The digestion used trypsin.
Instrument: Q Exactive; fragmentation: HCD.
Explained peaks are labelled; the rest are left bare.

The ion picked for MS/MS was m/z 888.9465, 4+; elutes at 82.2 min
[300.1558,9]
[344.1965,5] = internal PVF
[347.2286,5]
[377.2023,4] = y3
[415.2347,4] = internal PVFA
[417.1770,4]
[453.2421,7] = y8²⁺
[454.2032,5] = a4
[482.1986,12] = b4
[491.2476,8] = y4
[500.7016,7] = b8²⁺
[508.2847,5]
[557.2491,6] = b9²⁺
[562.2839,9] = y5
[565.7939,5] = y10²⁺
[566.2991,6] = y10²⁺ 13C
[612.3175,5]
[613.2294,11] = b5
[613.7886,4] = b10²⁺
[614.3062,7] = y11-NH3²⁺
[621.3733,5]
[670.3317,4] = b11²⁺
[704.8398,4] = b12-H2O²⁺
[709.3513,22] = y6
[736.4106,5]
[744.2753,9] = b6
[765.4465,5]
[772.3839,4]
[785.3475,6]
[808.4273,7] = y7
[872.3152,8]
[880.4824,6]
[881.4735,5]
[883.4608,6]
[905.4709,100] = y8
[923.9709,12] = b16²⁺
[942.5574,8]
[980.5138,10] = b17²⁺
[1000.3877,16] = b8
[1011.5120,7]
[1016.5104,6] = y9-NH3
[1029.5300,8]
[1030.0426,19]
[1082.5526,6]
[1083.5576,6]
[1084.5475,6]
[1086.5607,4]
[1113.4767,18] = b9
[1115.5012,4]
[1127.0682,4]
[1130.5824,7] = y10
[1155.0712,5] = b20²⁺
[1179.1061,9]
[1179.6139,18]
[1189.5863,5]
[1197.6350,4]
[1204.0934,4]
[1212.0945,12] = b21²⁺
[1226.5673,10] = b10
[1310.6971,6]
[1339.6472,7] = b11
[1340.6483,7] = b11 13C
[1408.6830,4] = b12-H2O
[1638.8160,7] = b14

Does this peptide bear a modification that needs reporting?
None.

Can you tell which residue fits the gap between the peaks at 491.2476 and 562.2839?
With a residue mass of 71.0371, alanine (A) matches the gap of 71.0363.

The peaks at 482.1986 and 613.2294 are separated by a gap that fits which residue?
The two peaks differ by 131.0308; this matches methionine (M), residue mass 131.0405.

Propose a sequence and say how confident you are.
DTQHMMQQILLSLVHALYEGNPQPVFANTEK, probability 99%

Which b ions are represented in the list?
b4, b5, b6, b8, b9, b10, b11, b14, b16, b17, b20 and b21.

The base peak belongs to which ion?
The ion y8 accounts for m/z 905.4709: the last 8 residues (PVFANTEK), charge 1+.

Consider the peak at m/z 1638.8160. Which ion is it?
The ion b14 gives the peak at m/z 1638.8160; it corresponds to the first 14 residues (DTQHMMQQILLSLV), charge 1+.